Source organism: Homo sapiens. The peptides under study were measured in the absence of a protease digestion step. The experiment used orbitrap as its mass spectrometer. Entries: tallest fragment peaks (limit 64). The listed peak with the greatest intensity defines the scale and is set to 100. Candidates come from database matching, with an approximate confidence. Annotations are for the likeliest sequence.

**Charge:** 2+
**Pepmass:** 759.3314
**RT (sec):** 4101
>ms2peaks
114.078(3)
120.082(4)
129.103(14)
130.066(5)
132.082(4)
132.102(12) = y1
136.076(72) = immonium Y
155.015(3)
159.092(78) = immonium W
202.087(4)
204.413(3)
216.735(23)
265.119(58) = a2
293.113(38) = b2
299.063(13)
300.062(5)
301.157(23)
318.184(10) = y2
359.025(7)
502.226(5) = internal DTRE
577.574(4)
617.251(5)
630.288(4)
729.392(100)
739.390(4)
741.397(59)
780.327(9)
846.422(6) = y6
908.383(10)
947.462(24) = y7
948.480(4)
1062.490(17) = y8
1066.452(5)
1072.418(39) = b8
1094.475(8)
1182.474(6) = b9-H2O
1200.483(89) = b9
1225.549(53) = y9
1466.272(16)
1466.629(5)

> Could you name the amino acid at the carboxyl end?
L/I (leucine or isoleucine).

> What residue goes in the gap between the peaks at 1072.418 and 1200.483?
The distance between the peaks is 128.065, which fits the residue mass of glutamine (Q), 128.059.

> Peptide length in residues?
11 amino acid residues.

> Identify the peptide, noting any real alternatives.
YEYDTREDQWI
Estimated confidence: very high

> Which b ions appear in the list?
b2, b8 and b9.

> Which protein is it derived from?
Kelch repeat and BTB domain-containing protein 7 (KBTBD7, Q8WVZ9), residues 586 to 596.

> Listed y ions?
y1, y2, y6, y7, y8 and y9.

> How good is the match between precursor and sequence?
Calc. m/z 759.3308, error +0.8 ppm.